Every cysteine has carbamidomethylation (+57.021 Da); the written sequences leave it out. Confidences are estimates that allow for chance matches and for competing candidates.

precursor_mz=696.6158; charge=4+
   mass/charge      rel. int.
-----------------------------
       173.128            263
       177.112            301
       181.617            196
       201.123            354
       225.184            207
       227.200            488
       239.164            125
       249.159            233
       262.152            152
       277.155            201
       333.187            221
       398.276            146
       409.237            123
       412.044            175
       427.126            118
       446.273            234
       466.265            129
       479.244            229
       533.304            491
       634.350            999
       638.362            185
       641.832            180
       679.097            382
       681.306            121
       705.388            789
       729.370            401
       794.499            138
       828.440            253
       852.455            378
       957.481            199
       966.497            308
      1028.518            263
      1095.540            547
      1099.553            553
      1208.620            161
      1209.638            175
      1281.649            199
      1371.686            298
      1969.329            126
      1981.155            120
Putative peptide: KVVAGGGCVEAALSIYLENFATSLASR
Conf.: almost certain
Mods: only the fixed ones
Explained intensity: 71%
Cleavages seen: 17 of 26
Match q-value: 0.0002
From protein: T-complex protein 1 subunit alpha (CCT1, P12613)
Order taken from the database: K1-A4, G5-C8, L13-I15, S26-R27
Peak identities: y2 (262.152), y3 (333.187), y4 (446.273), y5 (533.304), y6 (634.350), y7 (705.388), y8 (852.455), y9 (966.497), y10 (1095.540), y11 (1208.620), y12 (1371.686), b4 (398.276), b8 (729.370), b9 (828.440), b10 (957.481), b10++ (479.244), b11 (1028.518), b12 (1099.553), b14-H2O (1281.649), internal LS-CO (173.128), internal LS (201.123), internal IY-CO (249.159), internal IY (277.155)

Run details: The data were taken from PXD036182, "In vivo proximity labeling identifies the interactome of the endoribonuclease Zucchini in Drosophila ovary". The sample material stems from Drosophila melanogaster. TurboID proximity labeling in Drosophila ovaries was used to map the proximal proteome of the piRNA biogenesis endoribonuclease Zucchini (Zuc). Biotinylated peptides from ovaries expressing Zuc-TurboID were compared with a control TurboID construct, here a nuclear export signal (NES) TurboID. Experimental condition: material: ovary; extract: streptavidin-enriched biotinylated peptides. Proteolysis: trypsin. Acquired on Orbitrap Eclipse with HCD.